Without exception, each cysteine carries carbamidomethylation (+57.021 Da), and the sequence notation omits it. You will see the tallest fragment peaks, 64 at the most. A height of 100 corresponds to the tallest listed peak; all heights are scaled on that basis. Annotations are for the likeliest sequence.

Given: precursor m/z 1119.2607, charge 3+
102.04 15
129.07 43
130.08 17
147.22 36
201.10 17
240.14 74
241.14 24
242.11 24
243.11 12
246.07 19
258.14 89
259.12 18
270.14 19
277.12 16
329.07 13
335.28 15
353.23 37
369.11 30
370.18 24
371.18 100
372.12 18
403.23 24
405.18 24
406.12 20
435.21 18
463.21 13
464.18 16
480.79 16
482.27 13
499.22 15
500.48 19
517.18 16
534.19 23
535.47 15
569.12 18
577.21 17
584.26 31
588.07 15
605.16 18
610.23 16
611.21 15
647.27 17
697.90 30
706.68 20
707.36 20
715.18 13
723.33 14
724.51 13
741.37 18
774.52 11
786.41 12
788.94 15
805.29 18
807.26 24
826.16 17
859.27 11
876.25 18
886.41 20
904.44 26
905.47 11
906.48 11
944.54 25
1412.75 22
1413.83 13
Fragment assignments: 102.04 a1, 129.07 y1-H2O, 147.22 y1, 240.14 b2-H2O, 246.07 y2, 258.14 b2, 353.23 b3-H2O, 371.18 b3, 372.12 b3 13C, 482.27 b4-NH3, 499.22 b4, 610.23 b5-H2O, 723.33 b6-H2O, 741.37 b6, 886.41 b7-H2O, 904.44 b7, 905.47 b7 13C, 944.54 y8, 1412.75 y12, 1413.83 y12 13C
Leading candidate: EKLQEIYLQAEEQEVLPEELSNRLEVVK [90%]
Calculated monoisotopic mass: 3354.7559 Da
Precursor mass error: +1.3 ppm
Matched intensity: 44%
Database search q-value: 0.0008
Observed mass: 3354.760 Da

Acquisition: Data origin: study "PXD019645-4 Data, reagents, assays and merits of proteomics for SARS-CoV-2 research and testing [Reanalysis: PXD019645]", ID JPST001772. For digestion, trypsin was used. Instrument: Orbitrap Fusion Lumos. Fragment tolerance: 0.5 m/z.